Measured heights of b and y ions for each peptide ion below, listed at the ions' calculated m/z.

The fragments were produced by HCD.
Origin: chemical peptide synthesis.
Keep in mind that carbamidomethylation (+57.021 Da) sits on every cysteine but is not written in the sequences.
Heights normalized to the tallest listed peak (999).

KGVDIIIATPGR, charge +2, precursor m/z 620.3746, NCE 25
[
175.119 (73) y1
186.124 (61) b2
285.192 (215) b3
329.193 (264) y3
400.219 (514) b4
430.241 (290) y4
501.278 (570) y5
513.303 (495) b5
614.362 (999) y6
626.387 (489) b6
727.446 (891) y7
739.471 (275) b7
810.508 (180) b8
840.530 (516) y8
911.556 (207) b9
955.557 (348) y9
1054.625 (141) y10
1065.630 (20) b11
1111.647 (519) y11
]

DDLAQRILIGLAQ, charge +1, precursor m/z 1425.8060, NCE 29
[
501.303 (22) y5
614.387 (16) y6
699.342 (68) b6
812.426 (15) b7
883.572 (23) y8
925.510 (33) b8
1038.594 (40) b9
1082.668 (21) y10
1095.616 (19) b10
1195.752 (999) y11
1208.700 (22) b11
1279.737 (163) b12
1310.779 (489) y12
]

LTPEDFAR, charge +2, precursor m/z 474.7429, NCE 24
[
175.119 (4) y1
215.139 (120) b2
246.156 (1) y2
367.677 (999) y6(2+)
393.224 (14) y3
418.201 (32) y7(2+)
441.234 (1) b4
508.251 (37) y4
637.294 (30) y5
734.347 (305) y6
835.394 (6) y7
]

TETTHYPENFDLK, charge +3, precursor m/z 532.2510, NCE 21
[
147.113 (24) y1
231.098 (416) b2
260.197 (190) y2
285.630 (13) b5(2+)
318.671 (3) y5(2+)
332.145 (17) b3
367.161 (67) b6(2+)
375.224 (7) y3
415.688 (6) b7(2+)
431.719 (109) y7(2+)
433.193 (1) b4
480.209 (18) b8(2+)
513.251 (47) y8(2+)
522.292 (13) y4
537.230 (19) b9(2+)
570.252 (49) b5
581.780 (69) y9(2+)
610.765 (7) b10(2+)
632.304 (62) y10(2+)
636.335 (30) y5
668.278 (72) b11(2+)
682.828 (999) y11(2+)
733.315 (35) b6
747.349 (99) y12(2+)
765.378 (10) y6
862.430 (98) y7
959.411 (5) b8
1025.494 (18) y8
1073.453 (3) b9
1162.553 (2) y9
]

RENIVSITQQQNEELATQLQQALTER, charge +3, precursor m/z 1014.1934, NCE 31
[
175.119 (353) y1
286.151 (73) b2
304.162 (187) y2
400.194 (62) b3
405.209 (663) y3
457.259 (87) b8(2+)
513.278 (275) b4
518.293 (368) y4
589.330 (470) y5
612.346 (999) b5
649.347 (61) b11(2+)
699.378 (350) b6
706.368 (42) b12(2+)
717.389 (500) y6
770.889 (223) b13(2+)
812.462 (984) b7
835.411 (174) b14(2+)
845.448 (830) y7
891.953 (55) b15(2+)
913.510 (426) b8
927.471 (46) b16(2+)
958.532 (782) y8
1041.569 (428) b9
1086.590 (488) y9
1169.627 (354) b10
1171.601 (55) y20(2+)
1187.638 (896) y10
1258.675 (694) y11
1297.686 (193) b11
1371.759 (297) y12
1411.729 (121) b12
1500.802 (193) y13
1540.771 (85) b13
1629.844 (87) y14
1669.814 (101) b14
1853.935 (46) b16
]

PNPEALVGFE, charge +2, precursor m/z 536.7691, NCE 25
[
148.060 (832) y1
212.103 (119) b2
295.129 (509) y2
352.150 (403) y3
438.198 (163) b4
451.219 (550) y4
509.235 (335) b5
564.303 (98) y5
622.320 (999) b6
721.388 (460) b7
778.409 (903) b8
925.478 (121) b9
]

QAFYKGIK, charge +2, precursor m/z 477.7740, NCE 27
[
147.113 (802) y1
200.103 (282) b2
260.197 (75) y2
304.692 (75) y5(2+)
317.218 (522) y3
347.171 (93) b3
348.179 (18) b6(2+)
378.226 (399) y6(2+)
404.721 (106) b7(2+)
413.745 (146) y7(2+)
445.313 (403) y4
510.235 (15) b4
608.377 (546) y5
695.351 (24) b6
755.445 (999) y6
808.435 (146) b7
826.482 (268) y7
]

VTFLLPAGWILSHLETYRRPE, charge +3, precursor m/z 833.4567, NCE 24
[
148.060 (25) y1
245.113 (39) y2
348.192 (47) b3
461.276 (87) b4
574.360 (154) b5
878.960 (18) y14(2+)
914.479 (14) y15(2+)
963.005 (999) y16(2+)
1019.547 (173) y17(2+)
1076.089 (43) y18(2+)
1127.628 (77) b19(2+)
]

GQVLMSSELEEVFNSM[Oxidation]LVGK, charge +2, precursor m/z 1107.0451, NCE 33
[
147.113 (75) y1
186.087 (870) b2
204.134 (373) y2
285.156 (999) b3
303.203 (159) y3
398.240 (314) b4
416.287 (59) y4
529.280 (69) b5
563.322 (75) y5
650.354 (280) y6
764.397 (206) y7
911.466 (262) y8
1010.534 (87) y9
1139.577 (190) y10
1268.619 (217) y11
]

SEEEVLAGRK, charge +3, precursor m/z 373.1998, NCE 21
[
147.113 (8) y1
216.140 (38) y4(2+)
217.082 (238) b2
272.682 (52) y5(2+)
322.216 (58) y6(2+)
346.124 (19) b3
360.235 (82) y3
386.737 (87) y7(2+)
431.272 (223) y4
451.259 (999) y8(2+)
475.167 (50) b4
515.780 (231) y9(2+)
544.357 (131) y5
574.235 (45) b5
643.425 (55) y6
687.320 (5) b6
]

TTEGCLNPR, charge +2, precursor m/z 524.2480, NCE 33
[
203.103 (391) b2
272.172 (330) y2
330.168 (31) y5(2+)
332.145 (15) b3
358.679 (6) y6(2+)
386.215 (205) y3
389.167 (10) b4
423.200 (15) y7(2+)
473.724 (52) y8(2+)
499.299 (201) y4
659.329 (152) y5
716.351 (829) y6
845.393 (999) y7
946.441 (72) y8
]

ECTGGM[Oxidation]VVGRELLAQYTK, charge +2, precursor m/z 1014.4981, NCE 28
[
147.113 (384) y1
248.160 (784) y2
411.224 (999) y3
539.282 (565) y4
610.320 (797) y5
723.404 (249) y6
745.361 (310) b14(2+)
809.390 (368) b15(2+)
850.343 (284) b8
890.921 (338) b16(2+)
941.445 (363) b17(2+)
949.977 (319) y17(2+)
1178.653 (434) y10
1277.721 (620) y11
1305.593 (323) b12
1418.677 (659) b13
1489.714 (683) b14
1617.772 (424) b15
]

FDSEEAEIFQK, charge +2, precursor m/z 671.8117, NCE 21
[
147.113 (359) y1
263.103 (999) b2
275.171 (217) y2
350.135 (307) b3
422.240 (561) y3
479.177 (229) b4
535.324 (236) y4
540.764 (320) y9(2+)
608.220 (139) b5
664.366 (436) y5
735.404 (774) y6
864.446 (796) y7
921.384 (206) b8
993.489 (329) y8
1080.521 (935) y9
1195.548 (291) y10
]

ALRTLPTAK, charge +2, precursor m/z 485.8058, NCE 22
[
147.113 (623) y1
185.128 (39) b2
218.150 (379) y2
319.198 (30) y3
326.711 (49) b6(2+)
341.230 (64) b3
377.235 (78) b7(2+)
412.753 (122) b8(2+)
416.250 (259) y4
555.361 (392) b5
630.382 (60) y6
652.414 (20) b6
753.462 (481) b7
786.483 (28) y7
824.499 (999) b8
]